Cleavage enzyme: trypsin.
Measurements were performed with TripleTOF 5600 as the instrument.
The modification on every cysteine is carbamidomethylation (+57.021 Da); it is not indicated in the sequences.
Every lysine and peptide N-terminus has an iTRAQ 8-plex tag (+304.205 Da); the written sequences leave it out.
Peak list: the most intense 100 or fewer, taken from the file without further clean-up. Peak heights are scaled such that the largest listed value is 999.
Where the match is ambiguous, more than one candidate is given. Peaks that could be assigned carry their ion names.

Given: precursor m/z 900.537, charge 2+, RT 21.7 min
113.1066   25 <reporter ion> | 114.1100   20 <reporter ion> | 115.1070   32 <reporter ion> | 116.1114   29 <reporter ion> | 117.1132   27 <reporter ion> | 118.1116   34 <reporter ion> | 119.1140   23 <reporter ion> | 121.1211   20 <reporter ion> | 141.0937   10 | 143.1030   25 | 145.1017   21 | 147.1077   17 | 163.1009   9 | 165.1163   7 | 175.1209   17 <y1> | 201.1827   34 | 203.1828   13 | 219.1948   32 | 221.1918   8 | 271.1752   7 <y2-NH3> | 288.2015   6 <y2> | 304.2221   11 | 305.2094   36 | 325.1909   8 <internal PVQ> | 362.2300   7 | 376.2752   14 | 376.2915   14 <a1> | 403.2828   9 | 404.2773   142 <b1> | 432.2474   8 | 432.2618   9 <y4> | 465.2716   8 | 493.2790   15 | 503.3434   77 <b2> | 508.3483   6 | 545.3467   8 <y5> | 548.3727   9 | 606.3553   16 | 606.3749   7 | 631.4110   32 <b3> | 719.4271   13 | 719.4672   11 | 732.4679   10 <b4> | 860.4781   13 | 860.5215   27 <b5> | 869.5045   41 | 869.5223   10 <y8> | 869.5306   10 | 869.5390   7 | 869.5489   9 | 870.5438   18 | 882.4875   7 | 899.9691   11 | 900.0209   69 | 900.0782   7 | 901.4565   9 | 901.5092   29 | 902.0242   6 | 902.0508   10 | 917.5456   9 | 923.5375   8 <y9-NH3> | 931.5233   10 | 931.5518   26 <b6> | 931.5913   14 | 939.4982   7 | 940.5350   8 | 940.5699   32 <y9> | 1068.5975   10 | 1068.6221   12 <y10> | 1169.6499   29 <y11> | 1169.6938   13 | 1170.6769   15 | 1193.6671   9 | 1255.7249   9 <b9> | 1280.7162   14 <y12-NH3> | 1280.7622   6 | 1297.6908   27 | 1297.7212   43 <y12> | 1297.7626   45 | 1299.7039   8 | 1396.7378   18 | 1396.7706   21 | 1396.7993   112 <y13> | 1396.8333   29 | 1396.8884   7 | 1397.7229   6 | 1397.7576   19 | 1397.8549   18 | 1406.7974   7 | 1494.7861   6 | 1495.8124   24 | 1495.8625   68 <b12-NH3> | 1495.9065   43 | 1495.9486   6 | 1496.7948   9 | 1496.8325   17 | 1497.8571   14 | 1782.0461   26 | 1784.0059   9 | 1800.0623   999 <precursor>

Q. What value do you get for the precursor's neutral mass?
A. Multiplying (m/z − 1.00728) by 2 gives a neutral mass of 1799.059 Da.

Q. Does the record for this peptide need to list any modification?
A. Nope.

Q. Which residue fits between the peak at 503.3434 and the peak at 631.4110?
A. A gap of 128.0676 fits glutamine (Q), residue mass 128.0586.

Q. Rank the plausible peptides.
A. VVQTQAPVQLGSLR
Reliability: 99%

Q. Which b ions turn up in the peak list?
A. b1, b2, b3, b4, b5, b6 and b9.

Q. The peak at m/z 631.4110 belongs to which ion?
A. The signal at m/z 631.4110 corresponds to b3, namely the first 3 residues (VVQ), charge 1+.